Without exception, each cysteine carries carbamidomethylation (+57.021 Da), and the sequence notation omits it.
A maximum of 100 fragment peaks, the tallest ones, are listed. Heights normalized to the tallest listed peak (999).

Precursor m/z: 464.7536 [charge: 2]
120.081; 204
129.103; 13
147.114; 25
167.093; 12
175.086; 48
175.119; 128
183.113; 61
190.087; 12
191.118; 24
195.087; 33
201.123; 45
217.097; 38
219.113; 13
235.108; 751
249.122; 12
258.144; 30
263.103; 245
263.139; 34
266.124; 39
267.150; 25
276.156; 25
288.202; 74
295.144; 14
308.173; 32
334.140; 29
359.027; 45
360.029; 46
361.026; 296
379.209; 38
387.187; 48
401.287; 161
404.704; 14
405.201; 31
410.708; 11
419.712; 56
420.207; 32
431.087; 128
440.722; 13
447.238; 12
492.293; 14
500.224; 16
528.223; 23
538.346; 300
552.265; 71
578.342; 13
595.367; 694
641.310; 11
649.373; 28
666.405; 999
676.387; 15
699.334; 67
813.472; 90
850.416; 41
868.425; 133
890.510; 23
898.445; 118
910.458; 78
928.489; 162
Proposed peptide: DFAGHLLR
Confidence: 99%
Modifications: none
Theoretical neutral mass: 927.4926 Da
Matched intensity: 68%
Bond coverage: 7 of 7
Neutral mass: 927.493 Da
Residues the ladder does not order: none
Peak assignments: immonium F 120.081, internal GH-CO 167.093, y1 175.119, internal FA-CO 191.118, internal GH 195.087, internal FA 219.113, a2 235.108, b2 263.103, internal AGH 266.124, y2 288.202, internal GHL 308.173, b3 334.140, internal AGHL 379.209, y3 401.287, a5 500.224, b5 528.223, y4 538.346, y5-NH3 578.342, y5 595.367, b6 641.310, y6-NH3 649.373, y6 666.405, y7 813.472

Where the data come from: Organisms in this study: Spodoptera frugiperda and Trichoplusia ni. The sample: strain: High Five; material: cells; extract: tryptic peptides, high pH reversed-phase prefractionated; method: MaxQuant Andromeda peak list, HCD FTMS. Proteolysis was carried out with trypsin. The peak lists were processed by MaxQuant, which moves fragments of known charge to their 1+ m/z.